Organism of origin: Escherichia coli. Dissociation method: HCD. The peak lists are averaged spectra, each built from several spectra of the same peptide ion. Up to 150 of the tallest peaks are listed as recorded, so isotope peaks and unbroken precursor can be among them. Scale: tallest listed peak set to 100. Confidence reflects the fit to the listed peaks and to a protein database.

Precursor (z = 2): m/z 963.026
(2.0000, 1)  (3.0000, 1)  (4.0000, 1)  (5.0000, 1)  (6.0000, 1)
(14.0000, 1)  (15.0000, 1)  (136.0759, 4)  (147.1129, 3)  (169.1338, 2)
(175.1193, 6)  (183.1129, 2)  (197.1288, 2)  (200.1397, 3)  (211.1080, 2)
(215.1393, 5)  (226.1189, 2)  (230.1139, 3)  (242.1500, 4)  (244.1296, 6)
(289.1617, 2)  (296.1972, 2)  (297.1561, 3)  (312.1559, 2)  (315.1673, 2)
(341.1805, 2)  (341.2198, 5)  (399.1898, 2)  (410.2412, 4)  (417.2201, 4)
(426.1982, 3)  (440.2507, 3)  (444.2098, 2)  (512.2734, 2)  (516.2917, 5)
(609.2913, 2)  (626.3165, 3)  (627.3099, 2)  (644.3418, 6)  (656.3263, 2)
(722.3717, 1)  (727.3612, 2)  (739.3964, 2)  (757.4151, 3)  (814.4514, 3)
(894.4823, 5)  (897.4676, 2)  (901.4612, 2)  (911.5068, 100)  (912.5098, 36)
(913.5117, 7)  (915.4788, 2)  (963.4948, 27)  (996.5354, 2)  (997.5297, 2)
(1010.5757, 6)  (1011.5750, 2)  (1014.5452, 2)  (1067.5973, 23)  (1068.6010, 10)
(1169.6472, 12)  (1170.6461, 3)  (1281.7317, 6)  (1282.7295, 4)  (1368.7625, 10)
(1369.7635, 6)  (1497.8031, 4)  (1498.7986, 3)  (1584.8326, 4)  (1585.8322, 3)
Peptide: INLSESLTGVPGLQVQNR (prob. 0.99)
Modified residues: none
Chemical formula: C82H141N25O28
Theoretical neutral mass: 1924.0378 Da
Explained intensity: 74%
Bond coverage: 12 of 17
Protein match: Pyrroloquinoline quinone transporter (pqqU, P76115)
Taxon: Escherichia coli
Assigned peaks: 175.1193 y1, 289.1617 y2, 417.2201 y3, 516.2917 y4, 814.4514 y7, 911.5068 y8, 1010.5757 y9, 1067.5973 y10, 1368.7625 y13, 1497.8031 y14, 1584.8326 y15, 341.2198 b3, 757.4151 b7, 915.4788 b9, 1014.5452 b10, 894.4823 y8-NH3, 211.1080 b2-NH3, 410.2412 b4-H2O, 626.3165 b6-H2O, 739.3964 b7-H2O, 897.4676 b9-H2O, 996.5354 b10-H2O, 200.1397 a2, 169.1338 internal VP-CO, 197.1288 internal VP, 215.1393 internal LT, 242.1500 internal LQ, 297.1561 internal NLS-H2O, 315.1673 internal NLS, 444.2098 internal NLSE, 627.3099 b6-H2O isotope, 912.5098 y8 isotope, 913.5117 y8 2nd isotope, 997.5297 b10-H2O isotope, 1011.5750 y9 isotope, 1068.6010 y10 isotope, 1369.7635 y13 isotope, 1498.7986 y14 isotope, 1585.8322 y15 isotope